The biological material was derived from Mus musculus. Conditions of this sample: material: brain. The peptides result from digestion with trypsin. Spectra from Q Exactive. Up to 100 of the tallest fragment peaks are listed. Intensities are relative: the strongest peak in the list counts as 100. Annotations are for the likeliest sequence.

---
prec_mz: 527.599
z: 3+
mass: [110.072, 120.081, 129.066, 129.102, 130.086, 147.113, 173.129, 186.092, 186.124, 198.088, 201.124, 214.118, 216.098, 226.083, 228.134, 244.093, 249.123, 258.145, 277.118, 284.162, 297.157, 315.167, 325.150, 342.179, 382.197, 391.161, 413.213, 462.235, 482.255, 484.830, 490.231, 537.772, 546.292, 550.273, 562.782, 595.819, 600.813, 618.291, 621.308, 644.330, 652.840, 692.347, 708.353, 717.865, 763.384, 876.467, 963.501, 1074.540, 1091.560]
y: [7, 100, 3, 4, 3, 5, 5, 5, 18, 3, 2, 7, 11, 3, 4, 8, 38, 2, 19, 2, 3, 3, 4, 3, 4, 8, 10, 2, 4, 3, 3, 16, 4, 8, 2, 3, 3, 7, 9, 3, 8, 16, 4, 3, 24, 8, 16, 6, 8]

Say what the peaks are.
y1 (147.11) | y3 (413.21) | y4 (550.27) | y5 (621.31) | y6 (692.35) | y7 (763.38) | y7^2 (382.20) | y8 (876.47) | y9 (963.50) | y9^2 (482.26) | y10 (1091.56) | y11^2 (595.82) | y12^2 (652.84) | b2 (277.12) | b3 (391.16) | b4 (490.23) | b5 (618.29) | y1-18 (129.10) | y1-17 (130.09) | y2-18 (258.15) | y10-17 (1074.54) | y10-17^2 (537.77) | y12-17^2 (644.33) | y13-18^2 (708.35) | a2 (249.12) | a4 (462.24) | SL-28 internal (173.13) | NV-28 internal (186.12) | QS-18 internal (198.09) | SL internal (201.12) | NV internal (214.12) | QS internal (216.10) | EN-18 internal (226.08) | VQ internal (228.13) | EN internal (244.09) | VQS-18 internal (297.16) | VQS internal (315.17) | NVQ internal (342.18) | imm(H) (110.07) | imm(F) (120.08)

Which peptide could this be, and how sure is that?
FENVQSLAAAHHEK 0.99

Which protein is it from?
Spectrin alpha chain, erythrocytic 1 (Spta1, P08032), residues 1693 to 1706.

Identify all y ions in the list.
y1, y3, y4, y5, y6, y7, y8, y9, y10, y11 and y12.

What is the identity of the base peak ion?
At m/z 120.081 the ion is imm(F), which denotes the immonium ion of phenylalanine.

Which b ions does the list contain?
b2, b3, b4 and b5.